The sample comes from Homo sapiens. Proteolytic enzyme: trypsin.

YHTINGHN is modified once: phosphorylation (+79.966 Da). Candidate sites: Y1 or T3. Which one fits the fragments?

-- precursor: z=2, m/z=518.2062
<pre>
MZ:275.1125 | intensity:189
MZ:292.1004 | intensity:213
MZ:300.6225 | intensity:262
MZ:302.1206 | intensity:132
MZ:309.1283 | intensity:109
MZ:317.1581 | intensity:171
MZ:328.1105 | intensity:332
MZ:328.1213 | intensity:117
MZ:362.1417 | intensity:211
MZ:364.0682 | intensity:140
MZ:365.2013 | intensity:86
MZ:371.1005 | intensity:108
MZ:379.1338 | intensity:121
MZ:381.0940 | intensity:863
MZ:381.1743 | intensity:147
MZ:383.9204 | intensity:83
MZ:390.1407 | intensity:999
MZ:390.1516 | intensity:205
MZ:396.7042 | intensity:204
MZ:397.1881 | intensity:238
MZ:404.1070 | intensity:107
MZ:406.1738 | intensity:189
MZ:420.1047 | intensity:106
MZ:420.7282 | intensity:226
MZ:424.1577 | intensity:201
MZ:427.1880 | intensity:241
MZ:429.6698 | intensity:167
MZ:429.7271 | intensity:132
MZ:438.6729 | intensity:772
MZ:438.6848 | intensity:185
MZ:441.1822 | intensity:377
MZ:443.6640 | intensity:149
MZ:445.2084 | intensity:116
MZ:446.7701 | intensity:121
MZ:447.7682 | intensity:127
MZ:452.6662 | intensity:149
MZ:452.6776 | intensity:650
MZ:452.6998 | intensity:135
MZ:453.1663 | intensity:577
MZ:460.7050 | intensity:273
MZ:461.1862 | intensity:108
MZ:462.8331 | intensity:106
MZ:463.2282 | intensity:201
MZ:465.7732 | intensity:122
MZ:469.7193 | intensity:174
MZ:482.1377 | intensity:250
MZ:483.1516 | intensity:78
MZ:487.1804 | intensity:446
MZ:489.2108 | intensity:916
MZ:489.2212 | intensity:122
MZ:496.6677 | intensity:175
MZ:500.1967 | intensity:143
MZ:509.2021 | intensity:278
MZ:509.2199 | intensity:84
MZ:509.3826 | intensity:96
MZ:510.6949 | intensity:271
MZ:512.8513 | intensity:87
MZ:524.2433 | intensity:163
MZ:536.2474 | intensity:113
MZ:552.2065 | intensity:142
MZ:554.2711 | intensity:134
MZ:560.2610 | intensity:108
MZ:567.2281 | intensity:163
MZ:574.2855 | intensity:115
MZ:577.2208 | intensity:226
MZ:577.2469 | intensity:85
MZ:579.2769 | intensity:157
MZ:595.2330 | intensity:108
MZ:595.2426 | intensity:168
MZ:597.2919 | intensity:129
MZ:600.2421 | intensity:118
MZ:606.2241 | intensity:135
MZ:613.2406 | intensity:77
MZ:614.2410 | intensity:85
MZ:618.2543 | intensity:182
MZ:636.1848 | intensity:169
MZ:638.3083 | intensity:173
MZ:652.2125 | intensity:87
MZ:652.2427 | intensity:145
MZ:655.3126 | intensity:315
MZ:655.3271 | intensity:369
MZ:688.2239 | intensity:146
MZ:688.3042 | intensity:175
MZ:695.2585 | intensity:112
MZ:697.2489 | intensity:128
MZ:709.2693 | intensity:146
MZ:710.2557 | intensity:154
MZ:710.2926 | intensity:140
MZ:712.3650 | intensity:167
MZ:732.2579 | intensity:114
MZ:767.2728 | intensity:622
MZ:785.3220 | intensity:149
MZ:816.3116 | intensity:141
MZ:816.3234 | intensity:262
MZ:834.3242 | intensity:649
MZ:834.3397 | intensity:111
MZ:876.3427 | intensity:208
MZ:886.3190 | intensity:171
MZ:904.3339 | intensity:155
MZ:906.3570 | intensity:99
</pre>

The site that agrees with b2 at 381.0940 and y6 at 655.3126 is Y1 and not T3. The site is Y1, that is, Y(+79.97)HTINGHN.

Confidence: highly likely
Assignments: 381.0940 (b2); 441.1822 (y4); 655.3126 (y6); 509.2021 (precursor-H2O++); 482.1377 (b3); 577.2208 (b4-H2O); 424.1577 (y4-NH3); 886.3190 (b7-NH3); 567.2281 (a4); 443.6640 (b7-NH3++); 709.2693 (b5); 554.2711 (y5); 309.1283 (y3-H2O); 595.2330 (b4)